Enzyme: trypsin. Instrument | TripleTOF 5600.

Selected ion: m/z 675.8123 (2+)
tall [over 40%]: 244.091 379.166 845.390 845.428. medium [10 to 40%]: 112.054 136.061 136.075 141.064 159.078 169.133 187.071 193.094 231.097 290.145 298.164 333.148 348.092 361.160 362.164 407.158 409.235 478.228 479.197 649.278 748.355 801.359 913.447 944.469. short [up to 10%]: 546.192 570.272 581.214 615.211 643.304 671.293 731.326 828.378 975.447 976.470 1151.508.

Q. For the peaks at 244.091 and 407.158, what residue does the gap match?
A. The two peaks differ by 163.067; this matches tyrosine (Y), residue mass 163.063.

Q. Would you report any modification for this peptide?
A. Yes, this peptide has deamidation on N1.

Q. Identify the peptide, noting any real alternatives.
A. N(deam)AGYVPVTEEDR
Estimated confidence: 0.98
Could also be: nothing close

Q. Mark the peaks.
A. 136.075 imm. Y, 159.078 a2, 187.071 b2, 231.097 int(TE), 244.091 b3, 290.145 y2, 407.158 b4, 649.278 y5, 671.293 int(PVTEED), 731.326 y6-NH3, 748.355 y6, 828.378 y7-NH3, 845.390 y7, 944.469 y8

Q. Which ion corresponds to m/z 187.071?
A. At m/z 187.071 the ion is b2, which denotes the first 2 residues (NA), charge 1+.

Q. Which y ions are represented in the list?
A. y2, y5, y6, y7 and y8.

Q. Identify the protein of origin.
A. Surfactin synthase subunit 2 (srfAB, Q04747), residues 637 to 648.

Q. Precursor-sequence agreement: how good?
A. The theoretical value, m/z 675.8122, yields a relative error of +0.1 ppm.